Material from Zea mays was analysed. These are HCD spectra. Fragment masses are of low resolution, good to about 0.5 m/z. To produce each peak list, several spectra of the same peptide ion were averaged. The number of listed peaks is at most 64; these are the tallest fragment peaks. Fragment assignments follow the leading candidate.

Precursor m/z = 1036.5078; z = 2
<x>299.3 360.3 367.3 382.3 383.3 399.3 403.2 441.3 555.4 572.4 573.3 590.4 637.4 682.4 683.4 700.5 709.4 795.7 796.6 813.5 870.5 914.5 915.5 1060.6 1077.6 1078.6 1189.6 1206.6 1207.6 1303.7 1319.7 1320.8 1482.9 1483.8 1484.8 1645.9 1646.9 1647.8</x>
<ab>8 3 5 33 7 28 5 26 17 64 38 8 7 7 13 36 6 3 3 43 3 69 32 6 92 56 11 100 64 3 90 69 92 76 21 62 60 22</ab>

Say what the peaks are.
572.4,y5
700.5,y6
813.5,y7
914.5,y8
1077.6,y9
1206.6,y10
1319.7,y11
1482.9,y12
1645.9,y13
590.4,b6
441.3,y4-NH3
555.4,y5-NH3
682.4,y6-H2O
683.4,y6-NH3
795.7,y7-H2O
796.6,y7-NH3
1060.6,y9-NH3
1189.6,y10-NH3
399.3,a5
915.5,y8 iso1
1078.6,y9 iso1
1207.6,y10 iso1
1320.8,y11 iso1
1483.8,y12 iso1
1646.9,y13 iso1

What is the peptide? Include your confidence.
AANGLYYLEYTLQNPGER
Posterior probability: 99%
Lower-ranked matches: none

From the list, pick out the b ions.
b6.

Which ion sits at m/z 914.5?
m/z 914.5 is due to y8, that is, the last 8 residues (TLQNPGER), charge 1+.

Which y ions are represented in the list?
y5, y6, y7, y8, y9, y10, y11, y12 and y13.